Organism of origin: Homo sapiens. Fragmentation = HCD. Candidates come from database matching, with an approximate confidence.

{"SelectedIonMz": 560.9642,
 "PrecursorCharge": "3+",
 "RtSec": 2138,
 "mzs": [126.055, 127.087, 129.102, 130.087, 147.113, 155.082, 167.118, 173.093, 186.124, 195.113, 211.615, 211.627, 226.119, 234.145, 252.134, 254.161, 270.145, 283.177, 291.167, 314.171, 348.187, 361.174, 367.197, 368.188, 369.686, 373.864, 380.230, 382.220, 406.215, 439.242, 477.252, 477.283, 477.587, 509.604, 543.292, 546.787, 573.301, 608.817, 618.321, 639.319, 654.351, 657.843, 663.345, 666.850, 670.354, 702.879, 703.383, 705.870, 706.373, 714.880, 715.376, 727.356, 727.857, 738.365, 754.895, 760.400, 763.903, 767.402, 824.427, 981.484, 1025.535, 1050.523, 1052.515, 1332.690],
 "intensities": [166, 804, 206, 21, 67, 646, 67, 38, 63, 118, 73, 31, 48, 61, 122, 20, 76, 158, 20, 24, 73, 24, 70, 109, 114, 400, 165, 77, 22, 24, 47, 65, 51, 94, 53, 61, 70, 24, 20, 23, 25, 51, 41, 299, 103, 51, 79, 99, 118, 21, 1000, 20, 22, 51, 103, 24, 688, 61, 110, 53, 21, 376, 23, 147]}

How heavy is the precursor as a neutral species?
1679.871 Da; that is (m/z − 1.00728) times 3.

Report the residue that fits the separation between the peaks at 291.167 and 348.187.
With a residue mass of 57.021, glycine (G) matches the gap of 57.020.

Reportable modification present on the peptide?
Yes. Modification list: deamidation on Q9.

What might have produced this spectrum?
GPPPPGKPQ(deam)GPPPQGGSK [0.99]

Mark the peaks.
127.087 is a2, 129.102 is y1-H2O, 130.087 is y1-NH3, 147.113 is y1, 155.082 is b2, 167.118 is int. PP-CO, 186.124 is int. GK, 195.113 is int. PP, 226.119 is int. PQ, 234.145 is y2, 252.134 is b3, 283.177 is int. PGK, 291.167 is y3, 348.187 is y4, 380.230 is int. PPGK, 477.252 is y15+++, 477.283 is int. PPPGK, 477.587 is y15+++ isotope, 509.604 is y16+++, 573.301 is y6, 618.321 is y13++, 657.843 is y14-H2O++, 666.850 is y14++, 670.354 is y7, 706.373 is y15-H2O++, 715.376 is y15++, 754.895 is y16-H2O++, 763.903 is y16++, 767.402 is y8, 824.427 is y9, 1050.523 is y11, 1332.690 is y14